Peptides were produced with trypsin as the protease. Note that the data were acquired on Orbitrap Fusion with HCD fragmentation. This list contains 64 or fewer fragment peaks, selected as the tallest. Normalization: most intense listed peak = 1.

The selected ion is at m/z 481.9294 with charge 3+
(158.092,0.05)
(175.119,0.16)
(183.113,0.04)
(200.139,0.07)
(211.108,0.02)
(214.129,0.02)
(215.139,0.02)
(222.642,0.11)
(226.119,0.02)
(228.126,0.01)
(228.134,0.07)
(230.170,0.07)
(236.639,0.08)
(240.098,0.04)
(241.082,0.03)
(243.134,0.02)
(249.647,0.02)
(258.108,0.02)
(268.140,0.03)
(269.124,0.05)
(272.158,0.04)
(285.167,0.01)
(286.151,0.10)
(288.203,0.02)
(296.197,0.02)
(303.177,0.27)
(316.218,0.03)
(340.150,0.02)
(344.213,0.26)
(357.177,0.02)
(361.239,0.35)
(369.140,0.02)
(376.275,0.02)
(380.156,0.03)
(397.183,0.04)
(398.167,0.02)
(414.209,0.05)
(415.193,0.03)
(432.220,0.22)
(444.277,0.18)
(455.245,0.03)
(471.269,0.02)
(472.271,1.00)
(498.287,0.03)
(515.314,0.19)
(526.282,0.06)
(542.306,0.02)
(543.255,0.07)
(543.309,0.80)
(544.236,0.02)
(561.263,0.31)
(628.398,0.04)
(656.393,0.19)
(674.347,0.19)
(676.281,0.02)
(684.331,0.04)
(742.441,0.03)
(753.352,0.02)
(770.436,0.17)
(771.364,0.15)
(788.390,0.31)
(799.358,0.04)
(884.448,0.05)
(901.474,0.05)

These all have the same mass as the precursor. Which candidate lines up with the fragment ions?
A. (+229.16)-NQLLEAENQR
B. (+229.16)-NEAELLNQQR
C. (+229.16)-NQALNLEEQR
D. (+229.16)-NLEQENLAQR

Choice C ((+229.16)-NQALNLEEQR). A count of matched b and y ions gives 4 for A, 3 for B, 12 for C and 3 for D.

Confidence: firm
Ions assigned: y1-NH3 158.092; y1 175.119; internal LN-CO 200.139; internal LE-CO 215.139; internal LN 228.134; whole tag 230.170; internal EQ-H2O 240.098; internal LE 243.134; internal EQ 258.108; y2-H2O 285.167; y2-NH3 286.151; y2 303.177; a1 316.218; b1 344.213; internal NLE 357.177; y3-H2O 414.209; y3-NH3 415.193; y3 432.220; a2 444.277; b2-NH3 455.245; b2 472.271; a3 515.314; b3-NH3 526.282; y4-H2O 543.255; b3 543.309; y4-NH3 544.236; y4 561.263; a4 628.398; b4 656.393; y5 674.347; a5 742.441; b5 770.436; y6-NH3 771.364; y6 788.390; y7-NH3 884.448; y7 901.474